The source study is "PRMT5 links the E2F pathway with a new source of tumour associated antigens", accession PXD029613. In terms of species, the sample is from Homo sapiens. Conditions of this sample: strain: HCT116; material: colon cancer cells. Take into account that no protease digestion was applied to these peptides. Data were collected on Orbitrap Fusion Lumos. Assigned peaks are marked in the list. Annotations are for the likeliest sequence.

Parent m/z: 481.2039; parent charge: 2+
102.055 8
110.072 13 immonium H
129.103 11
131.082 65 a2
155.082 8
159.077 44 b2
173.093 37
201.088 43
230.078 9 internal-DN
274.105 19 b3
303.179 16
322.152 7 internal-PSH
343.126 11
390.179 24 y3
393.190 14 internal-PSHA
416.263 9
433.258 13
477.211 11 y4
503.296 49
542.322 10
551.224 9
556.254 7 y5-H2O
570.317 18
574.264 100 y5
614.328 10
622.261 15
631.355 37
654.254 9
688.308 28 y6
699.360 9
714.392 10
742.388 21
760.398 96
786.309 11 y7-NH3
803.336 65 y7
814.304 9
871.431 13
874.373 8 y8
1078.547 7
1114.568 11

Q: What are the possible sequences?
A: SADNPSHAY
Confidence: 99%

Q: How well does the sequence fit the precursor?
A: The deviation from the calculated m/z of 481.2041 is -0.5 ppm.